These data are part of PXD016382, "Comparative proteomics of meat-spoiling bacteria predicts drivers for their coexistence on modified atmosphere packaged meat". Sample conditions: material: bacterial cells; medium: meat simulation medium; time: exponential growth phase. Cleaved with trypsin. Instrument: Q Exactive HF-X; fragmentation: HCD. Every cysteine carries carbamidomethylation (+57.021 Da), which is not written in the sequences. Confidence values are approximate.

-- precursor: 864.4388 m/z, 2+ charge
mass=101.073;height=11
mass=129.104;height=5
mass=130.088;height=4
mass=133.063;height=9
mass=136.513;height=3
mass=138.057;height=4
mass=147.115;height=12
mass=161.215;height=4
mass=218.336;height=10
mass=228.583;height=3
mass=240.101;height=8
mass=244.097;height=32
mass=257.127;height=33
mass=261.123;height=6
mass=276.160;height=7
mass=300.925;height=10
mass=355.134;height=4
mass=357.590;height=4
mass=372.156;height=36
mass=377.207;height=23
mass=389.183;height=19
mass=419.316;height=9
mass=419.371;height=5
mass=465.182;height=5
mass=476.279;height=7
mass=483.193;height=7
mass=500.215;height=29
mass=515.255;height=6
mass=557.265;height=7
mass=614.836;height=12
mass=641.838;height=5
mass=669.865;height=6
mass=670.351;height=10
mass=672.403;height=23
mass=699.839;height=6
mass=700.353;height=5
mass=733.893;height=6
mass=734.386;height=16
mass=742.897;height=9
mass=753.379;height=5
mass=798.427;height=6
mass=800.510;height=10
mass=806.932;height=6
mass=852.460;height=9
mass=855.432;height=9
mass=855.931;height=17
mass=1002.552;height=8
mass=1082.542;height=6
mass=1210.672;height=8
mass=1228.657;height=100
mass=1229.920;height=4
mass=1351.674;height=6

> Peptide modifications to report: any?
No reportable modification.

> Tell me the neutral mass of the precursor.
The expression (m/z − 1.00728) × 2 evaluates to 1726.863 Da.

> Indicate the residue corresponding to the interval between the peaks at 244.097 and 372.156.
Spacing 128.059 -> glutamine (Q), residue mass 128.059.

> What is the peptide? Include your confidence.
1) DQQQPESDKPVVTEK, probability 99%

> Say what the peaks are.
* 1228.657 = y11
* 372.156 = b3
* 257.127 = int QQ
* 244.097 = b2
* 500.215 = b4
* 672.403 = y6
* 377.207 = y3
* 855.931 = p-NH3^2+
* 734.386 = y13-NH3^2+
* 147.115 = y1
* 614.836 = y11^2+
* 101.073 = Q immonium
* 670.351 = y12-NH3^2+
* 800.510 = y7
* 742.897 = y13^2+
* 855.432 = p-H2O^2+
* 1002.552 = y9
* 483.193 = b4-NH3
* 476.279 = y4
* 557.265 = int PESDK
* 276.160 = y2
* 733.893 = y13-H2O^2+
* 806.932 = y14^2+
* 1351.674 = b12
* 669.865 = y12-H2O^2+
* 129.104 = y1-H2O
* 130.088 = y1-NH3
* 355.134 = b3-NH3

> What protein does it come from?
ATP-dependent Clp protease ATP-binding subunit (CKN69_08040, A0A5F0MEA2, Carnobacterium divergens), residues 389 to 403.